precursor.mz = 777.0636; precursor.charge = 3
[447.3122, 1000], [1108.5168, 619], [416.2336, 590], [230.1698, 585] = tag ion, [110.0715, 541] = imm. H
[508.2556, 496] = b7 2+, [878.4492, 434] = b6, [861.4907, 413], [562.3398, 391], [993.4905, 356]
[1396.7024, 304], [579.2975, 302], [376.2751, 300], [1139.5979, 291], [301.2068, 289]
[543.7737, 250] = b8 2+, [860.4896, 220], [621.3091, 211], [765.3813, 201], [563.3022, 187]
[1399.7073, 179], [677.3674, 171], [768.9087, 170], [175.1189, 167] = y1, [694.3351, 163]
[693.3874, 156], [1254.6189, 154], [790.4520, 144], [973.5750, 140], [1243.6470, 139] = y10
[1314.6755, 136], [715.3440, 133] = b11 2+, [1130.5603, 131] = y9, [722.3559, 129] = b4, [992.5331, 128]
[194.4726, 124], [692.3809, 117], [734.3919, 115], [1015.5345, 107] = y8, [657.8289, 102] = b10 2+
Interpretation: [+229.1629]-TFEN[+0.9840]GVHALDDVNLYVHR
Conf.: very likely, 85%
Could also be: anything else (long shot, 15%)
Modifications: a TMT 6/10/11-plex tag on the N-terminus and deamidation on N4 | Elemental formula: C101[13C]4H158N27[15N]O32 | Precursor mass error: -0.5 ppm | Bond coverage: 8 of 17

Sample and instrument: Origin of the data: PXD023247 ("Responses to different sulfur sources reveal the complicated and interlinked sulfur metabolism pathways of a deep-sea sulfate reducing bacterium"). The sample analysed here came from Oceanidesulfovibrio marinus. Sample conditions: run type: fraction series; strain: CS1; material: cells. Digestion of the proteins employed trypsin. Precursors were fragmented using HCD; instrument: Q Exactive Plus.